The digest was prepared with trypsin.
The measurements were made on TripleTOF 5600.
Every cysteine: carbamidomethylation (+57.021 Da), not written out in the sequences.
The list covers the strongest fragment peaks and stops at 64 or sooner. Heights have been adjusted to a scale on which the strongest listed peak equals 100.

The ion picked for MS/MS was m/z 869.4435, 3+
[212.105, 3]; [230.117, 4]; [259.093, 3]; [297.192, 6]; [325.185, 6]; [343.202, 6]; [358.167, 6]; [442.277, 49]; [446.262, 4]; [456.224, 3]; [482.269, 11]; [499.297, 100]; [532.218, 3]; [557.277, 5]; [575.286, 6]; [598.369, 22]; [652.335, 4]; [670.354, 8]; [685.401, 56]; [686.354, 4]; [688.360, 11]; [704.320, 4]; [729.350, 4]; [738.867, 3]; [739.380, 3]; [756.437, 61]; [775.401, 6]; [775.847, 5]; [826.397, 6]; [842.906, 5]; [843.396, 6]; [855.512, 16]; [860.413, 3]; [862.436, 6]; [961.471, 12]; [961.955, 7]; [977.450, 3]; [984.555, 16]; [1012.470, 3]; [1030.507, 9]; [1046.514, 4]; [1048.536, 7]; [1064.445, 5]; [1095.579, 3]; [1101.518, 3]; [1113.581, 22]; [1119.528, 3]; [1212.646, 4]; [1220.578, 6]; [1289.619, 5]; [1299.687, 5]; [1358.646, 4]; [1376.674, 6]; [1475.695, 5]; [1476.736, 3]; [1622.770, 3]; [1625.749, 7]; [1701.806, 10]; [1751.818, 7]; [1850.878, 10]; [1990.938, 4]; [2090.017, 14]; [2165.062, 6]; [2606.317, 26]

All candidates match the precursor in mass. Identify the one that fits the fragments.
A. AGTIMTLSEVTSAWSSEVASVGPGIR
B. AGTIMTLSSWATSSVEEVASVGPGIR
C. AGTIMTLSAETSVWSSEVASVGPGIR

Pick B, AGTIMTLSSWATSSVEEVASVGPGIR.

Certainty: 99%
Interpreted peaks:
212.105,b3-H2O
230.117,b3
259.093,EE internal
325.185,b4-H2O
343.202,b4
442.277,y4
456.224,b5-H2O
482.269,y5-NH3
499.297,y5
557.277,b6-H2O
575.286,b6
598.369,y6
670.354,b7-H2O
685.401,y7
688.360,b7
756.437,y8
775.401,b8
855.512,y9
862.436,b9
984.555,y10
1030.507,b10-H2O
1095.579,y11-H2O
1101.518,b11-H2O
1113.581,y11
1212.646,y12
1220.578,b12
1289.619,b13-H2O
1299.687,y13
1376.674,b14-H2O
1475.695,b15-H2O
1622.770,b16
1751.818,b17
1850.878,b18
1990.938,b20-H2O
2090.017,b21-H2O
2165.062,b22
2606.317,prec